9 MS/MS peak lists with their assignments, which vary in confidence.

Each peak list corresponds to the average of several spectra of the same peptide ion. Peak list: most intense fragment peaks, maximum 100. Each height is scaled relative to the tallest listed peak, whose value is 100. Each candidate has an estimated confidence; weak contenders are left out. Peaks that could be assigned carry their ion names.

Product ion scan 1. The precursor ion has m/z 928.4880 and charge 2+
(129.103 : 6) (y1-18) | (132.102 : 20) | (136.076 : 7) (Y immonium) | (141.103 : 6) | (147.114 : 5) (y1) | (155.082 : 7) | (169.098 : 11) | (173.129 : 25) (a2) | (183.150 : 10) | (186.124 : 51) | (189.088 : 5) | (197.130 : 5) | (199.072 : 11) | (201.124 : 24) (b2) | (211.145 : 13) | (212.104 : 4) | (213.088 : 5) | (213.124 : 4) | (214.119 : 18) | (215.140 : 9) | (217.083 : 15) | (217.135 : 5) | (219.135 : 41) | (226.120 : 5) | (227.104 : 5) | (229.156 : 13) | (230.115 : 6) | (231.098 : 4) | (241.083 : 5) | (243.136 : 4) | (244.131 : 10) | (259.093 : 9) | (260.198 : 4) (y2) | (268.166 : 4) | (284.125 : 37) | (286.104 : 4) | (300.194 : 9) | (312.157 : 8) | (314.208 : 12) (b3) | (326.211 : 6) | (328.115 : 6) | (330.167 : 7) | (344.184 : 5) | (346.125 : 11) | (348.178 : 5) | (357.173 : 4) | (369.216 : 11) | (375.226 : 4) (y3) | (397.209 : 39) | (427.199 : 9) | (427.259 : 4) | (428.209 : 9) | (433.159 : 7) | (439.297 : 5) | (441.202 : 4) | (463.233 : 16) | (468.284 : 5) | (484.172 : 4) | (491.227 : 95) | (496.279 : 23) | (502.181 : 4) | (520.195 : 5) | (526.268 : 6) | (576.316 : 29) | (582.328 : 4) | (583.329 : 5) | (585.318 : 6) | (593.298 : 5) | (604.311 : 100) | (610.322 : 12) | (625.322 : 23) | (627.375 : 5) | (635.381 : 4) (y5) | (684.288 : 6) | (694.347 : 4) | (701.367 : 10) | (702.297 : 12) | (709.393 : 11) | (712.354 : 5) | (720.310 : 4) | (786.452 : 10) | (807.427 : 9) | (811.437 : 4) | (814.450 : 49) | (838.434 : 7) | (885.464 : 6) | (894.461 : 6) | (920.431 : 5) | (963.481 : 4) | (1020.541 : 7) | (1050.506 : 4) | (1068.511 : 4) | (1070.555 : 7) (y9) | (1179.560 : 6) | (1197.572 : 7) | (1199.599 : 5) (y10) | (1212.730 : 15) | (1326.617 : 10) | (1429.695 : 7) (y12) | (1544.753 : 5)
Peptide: SLLLTEEGQSYFLDIK
Probability correct: 0.90

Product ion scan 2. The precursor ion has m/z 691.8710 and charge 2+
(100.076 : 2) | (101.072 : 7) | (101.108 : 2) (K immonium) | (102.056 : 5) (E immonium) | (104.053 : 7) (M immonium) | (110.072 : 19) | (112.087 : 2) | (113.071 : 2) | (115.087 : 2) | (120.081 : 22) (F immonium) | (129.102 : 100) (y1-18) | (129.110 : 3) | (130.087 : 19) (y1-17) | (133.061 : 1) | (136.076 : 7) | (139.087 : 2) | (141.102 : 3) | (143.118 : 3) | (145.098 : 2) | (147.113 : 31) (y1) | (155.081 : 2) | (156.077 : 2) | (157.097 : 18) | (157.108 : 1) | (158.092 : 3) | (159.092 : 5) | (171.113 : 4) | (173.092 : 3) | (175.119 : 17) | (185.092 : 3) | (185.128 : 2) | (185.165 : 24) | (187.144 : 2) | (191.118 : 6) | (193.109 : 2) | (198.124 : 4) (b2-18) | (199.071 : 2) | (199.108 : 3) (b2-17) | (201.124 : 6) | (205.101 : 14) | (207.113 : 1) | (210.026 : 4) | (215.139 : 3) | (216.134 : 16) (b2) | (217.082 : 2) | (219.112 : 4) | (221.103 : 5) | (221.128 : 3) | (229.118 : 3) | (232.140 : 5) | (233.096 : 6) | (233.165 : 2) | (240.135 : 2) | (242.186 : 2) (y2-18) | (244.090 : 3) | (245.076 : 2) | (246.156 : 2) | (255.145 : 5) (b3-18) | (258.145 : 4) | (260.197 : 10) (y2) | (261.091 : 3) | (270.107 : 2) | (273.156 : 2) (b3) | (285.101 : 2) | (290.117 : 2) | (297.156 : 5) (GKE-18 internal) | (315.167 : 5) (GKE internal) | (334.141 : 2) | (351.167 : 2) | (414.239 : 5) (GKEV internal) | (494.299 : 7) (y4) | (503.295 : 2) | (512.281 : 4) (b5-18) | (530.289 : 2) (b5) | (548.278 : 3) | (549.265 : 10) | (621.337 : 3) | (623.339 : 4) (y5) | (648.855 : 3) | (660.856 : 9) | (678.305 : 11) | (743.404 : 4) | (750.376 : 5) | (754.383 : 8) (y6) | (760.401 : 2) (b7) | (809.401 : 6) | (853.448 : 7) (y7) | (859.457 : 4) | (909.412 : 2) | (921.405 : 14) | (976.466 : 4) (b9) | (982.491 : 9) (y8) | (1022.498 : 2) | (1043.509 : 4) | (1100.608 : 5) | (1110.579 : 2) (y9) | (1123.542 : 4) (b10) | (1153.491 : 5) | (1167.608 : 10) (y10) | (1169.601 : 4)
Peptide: SKGKEVMESFIK
Probability correct: 0.99

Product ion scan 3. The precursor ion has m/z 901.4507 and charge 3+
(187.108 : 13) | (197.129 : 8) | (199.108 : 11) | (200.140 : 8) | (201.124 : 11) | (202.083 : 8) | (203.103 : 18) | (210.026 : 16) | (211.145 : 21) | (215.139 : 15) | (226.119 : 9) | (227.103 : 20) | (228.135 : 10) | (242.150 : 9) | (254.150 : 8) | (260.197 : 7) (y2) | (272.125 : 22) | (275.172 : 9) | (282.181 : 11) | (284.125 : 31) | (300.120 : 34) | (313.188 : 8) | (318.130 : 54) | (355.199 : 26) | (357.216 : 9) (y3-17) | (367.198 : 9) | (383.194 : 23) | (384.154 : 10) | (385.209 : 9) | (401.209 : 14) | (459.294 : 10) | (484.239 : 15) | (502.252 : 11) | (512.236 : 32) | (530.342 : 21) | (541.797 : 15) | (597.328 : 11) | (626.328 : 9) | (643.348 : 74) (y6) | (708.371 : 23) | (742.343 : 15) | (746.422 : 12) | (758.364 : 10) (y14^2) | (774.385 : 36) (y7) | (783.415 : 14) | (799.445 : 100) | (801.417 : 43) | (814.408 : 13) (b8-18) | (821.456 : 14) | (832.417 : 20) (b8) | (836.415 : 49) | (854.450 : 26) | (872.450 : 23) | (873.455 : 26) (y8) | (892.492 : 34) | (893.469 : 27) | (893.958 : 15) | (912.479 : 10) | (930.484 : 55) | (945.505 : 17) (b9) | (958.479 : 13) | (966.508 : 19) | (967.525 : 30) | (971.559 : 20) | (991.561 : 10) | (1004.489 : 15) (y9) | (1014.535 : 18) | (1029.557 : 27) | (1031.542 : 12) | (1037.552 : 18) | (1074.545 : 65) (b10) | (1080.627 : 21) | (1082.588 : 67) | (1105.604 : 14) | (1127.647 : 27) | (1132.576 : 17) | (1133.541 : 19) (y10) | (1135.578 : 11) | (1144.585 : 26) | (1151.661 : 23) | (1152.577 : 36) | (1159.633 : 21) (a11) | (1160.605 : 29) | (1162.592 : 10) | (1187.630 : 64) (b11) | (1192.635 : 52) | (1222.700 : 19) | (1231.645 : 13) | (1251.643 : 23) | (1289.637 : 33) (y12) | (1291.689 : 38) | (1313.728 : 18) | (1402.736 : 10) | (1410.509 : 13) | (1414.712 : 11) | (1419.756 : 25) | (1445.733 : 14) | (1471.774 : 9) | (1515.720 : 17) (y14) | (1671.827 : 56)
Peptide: RTTDVTGTIELPEGVEMVMPGDNIK
Probability correct: 0.90

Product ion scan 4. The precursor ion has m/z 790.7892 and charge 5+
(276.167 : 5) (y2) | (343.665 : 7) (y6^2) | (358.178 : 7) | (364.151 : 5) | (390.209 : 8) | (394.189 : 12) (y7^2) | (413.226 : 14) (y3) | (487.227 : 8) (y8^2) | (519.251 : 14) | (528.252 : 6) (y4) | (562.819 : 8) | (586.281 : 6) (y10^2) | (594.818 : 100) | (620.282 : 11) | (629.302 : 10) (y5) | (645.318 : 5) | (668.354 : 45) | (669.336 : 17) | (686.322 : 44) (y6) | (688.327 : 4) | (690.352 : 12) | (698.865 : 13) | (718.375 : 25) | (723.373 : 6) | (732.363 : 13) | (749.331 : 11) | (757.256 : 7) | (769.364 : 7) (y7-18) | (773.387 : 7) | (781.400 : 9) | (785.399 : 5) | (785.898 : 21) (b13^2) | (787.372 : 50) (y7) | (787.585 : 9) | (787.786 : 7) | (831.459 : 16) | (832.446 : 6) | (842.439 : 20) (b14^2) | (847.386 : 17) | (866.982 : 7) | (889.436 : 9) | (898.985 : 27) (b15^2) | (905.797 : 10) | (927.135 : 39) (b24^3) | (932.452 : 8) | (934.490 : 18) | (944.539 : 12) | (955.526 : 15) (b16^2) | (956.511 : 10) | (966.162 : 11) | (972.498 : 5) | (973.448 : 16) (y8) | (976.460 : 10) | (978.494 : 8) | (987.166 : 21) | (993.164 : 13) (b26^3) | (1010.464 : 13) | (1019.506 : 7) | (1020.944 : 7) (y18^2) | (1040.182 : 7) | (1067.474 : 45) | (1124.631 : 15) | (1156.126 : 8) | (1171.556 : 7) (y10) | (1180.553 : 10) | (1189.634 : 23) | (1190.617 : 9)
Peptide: RLPELM(ox)SLLRDDDILILTADHGC(cam)DPTWTGTDHTR
Probability correct: 0.90

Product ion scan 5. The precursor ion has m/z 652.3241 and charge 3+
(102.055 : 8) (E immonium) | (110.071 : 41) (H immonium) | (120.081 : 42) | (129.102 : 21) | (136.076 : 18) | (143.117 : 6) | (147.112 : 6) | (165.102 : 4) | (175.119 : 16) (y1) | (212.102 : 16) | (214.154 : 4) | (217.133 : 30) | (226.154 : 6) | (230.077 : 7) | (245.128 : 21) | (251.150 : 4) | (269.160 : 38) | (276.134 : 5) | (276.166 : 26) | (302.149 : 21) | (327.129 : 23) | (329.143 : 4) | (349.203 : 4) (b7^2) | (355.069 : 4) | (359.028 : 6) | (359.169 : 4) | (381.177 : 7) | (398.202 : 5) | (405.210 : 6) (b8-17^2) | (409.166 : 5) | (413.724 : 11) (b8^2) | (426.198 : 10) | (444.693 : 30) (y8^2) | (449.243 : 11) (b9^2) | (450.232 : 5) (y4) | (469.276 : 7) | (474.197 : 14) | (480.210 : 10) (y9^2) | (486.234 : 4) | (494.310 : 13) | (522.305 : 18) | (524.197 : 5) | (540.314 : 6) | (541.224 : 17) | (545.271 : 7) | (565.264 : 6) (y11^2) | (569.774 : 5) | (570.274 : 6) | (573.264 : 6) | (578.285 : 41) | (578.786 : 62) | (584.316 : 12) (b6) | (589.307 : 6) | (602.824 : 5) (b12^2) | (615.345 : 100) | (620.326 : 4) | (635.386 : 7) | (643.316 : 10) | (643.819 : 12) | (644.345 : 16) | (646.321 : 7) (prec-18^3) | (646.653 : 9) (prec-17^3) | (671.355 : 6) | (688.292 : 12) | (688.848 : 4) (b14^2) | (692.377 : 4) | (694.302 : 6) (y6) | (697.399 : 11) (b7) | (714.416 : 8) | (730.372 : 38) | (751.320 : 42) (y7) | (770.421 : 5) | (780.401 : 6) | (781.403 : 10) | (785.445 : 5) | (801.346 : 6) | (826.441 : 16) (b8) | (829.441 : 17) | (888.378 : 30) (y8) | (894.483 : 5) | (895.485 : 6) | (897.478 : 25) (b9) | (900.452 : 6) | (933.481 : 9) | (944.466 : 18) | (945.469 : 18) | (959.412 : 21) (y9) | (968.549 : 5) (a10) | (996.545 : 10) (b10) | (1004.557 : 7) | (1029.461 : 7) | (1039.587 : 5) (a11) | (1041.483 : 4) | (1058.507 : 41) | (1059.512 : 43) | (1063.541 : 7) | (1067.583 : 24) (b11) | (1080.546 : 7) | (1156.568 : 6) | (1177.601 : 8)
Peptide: RGVAEAIEAVAHGDESTSR
Probability correct: 0.99

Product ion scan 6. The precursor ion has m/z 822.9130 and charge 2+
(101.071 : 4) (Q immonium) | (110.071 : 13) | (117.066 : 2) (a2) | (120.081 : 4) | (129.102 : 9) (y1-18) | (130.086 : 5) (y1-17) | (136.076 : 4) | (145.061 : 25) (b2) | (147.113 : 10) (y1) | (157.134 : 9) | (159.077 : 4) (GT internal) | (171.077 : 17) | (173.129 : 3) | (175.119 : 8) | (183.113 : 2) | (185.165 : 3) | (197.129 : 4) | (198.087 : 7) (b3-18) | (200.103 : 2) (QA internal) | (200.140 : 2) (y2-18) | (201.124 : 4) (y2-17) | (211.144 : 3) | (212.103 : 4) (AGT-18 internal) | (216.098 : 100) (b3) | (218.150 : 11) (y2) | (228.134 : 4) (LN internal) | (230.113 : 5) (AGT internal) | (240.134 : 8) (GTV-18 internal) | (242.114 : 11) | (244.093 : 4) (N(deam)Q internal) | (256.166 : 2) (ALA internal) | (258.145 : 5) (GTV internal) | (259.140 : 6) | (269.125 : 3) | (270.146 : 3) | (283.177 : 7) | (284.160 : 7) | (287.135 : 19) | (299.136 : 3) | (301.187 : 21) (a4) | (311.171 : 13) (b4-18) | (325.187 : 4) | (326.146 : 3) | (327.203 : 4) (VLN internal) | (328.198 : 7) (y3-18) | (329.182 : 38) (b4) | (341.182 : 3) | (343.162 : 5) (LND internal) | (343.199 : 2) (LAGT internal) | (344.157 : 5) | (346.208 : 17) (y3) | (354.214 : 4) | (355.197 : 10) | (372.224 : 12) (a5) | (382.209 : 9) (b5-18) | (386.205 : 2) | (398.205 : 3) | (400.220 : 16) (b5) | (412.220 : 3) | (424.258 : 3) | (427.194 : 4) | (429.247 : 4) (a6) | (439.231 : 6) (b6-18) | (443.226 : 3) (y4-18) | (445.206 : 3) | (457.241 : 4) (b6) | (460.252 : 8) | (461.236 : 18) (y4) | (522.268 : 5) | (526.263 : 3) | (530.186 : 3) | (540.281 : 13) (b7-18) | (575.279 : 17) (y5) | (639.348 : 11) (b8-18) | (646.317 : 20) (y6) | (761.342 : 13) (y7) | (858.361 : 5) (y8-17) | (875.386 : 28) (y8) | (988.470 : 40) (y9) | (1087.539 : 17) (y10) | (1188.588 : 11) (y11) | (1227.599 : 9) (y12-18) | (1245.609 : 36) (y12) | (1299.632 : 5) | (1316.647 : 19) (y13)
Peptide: SGALAGTVLNDANN(deam)QAK
Probability correct: 0.60
Close rivals: SGALAGTVLNDAN(deam)NQAK, 0.40

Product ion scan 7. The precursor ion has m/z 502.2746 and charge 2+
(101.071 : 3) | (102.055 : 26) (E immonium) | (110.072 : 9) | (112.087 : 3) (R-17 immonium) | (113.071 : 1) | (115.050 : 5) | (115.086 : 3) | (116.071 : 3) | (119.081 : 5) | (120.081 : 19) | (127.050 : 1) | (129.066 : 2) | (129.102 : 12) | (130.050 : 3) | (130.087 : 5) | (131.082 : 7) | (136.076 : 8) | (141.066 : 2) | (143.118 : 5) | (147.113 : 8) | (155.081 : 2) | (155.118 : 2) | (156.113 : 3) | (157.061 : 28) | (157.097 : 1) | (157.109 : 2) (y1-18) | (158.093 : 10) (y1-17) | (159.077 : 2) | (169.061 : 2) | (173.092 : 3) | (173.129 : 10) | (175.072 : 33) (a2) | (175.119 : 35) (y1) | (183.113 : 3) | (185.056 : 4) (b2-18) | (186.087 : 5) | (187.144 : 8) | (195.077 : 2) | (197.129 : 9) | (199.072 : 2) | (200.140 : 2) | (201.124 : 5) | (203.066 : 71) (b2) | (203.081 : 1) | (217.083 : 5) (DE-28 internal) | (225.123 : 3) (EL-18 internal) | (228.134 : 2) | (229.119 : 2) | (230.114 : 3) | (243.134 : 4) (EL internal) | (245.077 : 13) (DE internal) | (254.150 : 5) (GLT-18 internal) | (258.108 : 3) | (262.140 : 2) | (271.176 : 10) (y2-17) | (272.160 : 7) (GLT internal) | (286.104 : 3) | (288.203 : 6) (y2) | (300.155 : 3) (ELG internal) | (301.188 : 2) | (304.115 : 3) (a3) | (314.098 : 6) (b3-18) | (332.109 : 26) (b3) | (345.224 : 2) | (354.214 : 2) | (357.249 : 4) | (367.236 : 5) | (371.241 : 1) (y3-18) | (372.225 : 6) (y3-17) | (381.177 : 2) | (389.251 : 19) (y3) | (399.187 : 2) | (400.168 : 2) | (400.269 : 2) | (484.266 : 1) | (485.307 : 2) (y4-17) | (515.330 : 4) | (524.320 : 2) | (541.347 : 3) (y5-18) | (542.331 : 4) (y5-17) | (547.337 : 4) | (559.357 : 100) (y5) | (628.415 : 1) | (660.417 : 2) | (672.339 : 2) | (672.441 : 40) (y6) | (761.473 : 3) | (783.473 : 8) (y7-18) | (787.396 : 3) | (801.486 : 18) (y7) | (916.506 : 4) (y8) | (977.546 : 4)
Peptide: SDELGLTLR
Probability correct: 0.99

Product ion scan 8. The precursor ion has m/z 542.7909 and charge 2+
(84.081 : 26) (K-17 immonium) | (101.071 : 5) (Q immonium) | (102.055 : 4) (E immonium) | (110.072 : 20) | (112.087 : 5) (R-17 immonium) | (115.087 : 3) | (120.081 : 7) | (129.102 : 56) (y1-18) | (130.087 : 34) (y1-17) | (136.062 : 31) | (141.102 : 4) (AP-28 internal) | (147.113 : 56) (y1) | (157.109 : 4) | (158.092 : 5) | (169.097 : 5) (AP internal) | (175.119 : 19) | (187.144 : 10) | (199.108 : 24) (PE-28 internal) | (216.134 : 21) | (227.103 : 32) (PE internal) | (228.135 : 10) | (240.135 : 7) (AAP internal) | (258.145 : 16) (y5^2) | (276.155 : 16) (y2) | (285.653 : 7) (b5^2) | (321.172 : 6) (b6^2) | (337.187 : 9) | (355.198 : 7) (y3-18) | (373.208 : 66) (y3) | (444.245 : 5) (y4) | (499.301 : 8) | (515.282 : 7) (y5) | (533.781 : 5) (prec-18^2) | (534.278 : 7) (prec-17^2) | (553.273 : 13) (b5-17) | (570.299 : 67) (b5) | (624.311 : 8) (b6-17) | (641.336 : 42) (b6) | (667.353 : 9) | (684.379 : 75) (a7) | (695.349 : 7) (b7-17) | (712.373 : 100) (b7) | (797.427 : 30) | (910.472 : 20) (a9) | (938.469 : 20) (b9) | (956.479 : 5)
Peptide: RLGQDAAPEK
Probability correct: 0.99

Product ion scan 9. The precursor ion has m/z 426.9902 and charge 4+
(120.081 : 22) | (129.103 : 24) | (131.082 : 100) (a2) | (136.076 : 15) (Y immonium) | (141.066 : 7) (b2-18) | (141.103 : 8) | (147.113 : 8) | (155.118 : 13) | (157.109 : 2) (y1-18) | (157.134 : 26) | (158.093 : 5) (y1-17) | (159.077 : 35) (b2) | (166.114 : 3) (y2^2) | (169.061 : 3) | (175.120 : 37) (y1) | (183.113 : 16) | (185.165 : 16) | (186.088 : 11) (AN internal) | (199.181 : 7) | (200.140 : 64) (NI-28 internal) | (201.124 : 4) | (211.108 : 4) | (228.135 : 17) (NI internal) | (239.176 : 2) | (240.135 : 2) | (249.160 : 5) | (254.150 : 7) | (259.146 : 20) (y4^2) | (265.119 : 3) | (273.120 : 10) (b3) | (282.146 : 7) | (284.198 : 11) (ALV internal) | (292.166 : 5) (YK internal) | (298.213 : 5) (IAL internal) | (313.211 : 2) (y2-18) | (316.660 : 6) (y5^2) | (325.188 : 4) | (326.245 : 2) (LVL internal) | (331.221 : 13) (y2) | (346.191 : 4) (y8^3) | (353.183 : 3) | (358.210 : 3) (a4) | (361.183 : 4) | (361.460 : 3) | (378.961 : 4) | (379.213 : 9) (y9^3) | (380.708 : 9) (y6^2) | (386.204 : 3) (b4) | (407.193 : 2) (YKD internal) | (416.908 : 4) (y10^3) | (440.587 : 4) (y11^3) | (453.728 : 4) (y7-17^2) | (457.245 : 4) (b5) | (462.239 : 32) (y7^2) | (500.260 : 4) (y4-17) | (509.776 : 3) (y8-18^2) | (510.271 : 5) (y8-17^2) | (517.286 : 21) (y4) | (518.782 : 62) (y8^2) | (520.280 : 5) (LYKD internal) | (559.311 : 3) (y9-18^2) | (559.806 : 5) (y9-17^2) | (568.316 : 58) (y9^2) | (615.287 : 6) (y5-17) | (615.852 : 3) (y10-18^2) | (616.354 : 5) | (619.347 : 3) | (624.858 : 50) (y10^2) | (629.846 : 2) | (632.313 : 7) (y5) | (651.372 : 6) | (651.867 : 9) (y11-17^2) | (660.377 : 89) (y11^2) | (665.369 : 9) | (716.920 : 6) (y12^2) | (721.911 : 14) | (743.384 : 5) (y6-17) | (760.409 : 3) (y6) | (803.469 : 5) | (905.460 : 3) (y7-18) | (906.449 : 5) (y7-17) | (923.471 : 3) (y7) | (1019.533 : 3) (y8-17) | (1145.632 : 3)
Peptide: SANIALVLYKDGERR
Probability correct: 0.99

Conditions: Sample: Escherichia coli. Fragmentation was carried out by HCD.